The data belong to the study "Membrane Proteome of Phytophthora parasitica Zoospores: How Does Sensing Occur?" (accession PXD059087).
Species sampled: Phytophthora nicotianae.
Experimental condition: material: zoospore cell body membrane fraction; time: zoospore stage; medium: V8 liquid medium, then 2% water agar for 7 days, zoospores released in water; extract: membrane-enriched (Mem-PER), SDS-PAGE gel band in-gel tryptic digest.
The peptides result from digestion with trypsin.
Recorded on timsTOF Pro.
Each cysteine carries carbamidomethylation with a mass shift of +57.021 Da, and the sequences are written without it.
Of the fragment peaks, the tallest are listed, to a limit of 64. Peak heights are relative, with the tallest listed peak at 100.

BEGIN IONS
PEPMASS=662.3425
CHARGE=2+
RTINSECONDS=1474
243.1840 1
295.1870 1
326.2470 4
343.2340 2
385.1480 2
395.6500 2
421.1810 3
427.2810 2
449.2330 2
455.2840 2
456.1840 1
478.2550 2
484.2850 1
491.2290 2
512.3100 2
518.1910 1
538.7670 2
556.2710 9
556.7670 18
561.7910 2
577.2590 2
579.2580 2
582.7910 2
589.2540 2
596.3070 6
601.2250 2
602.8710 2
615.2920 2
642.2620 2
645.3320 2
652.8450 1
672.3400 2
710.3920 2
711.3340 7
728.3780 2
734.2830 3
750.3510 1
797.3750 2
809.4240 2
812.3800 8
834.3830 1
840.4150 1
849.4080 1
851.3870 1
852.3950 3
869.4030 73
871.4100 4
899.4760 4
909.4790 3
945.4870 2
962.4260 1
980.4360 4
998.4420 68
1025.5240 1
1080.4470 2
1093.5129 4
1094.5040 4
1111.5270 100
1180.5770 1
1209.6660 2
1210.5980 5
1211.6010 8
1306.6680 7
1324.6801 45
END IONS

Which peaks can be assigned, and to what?
b3 at 326.2470 | y4 at 449.2330 | b4 at 455.2840 | b5 at 512.3100 | y10++ at 556.2710 | y5 at 596.3070 | y6 at 711.3340 | b7 at 728.3780 | y7 at 812.3800 | y8-H2O at 851.3870 | y8 at 869.4030 | y9-H2O at 980.4360 | y9 at 998.4420 | y10-H2O at 1093.5129 | y10-NH3 at 1094.5040 | y10 at 1111.5270 | y11 at 1210.5980

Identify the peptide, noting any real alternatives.
- IVLQ[+0.9840]GTDFSTNK: very strong, 99%

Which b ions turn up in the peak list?
b3, b4, b5 and b7.

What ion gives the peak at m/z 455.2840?
m/z 455.2840 is b4: the first 4 residues (IVLQ), charge 1+.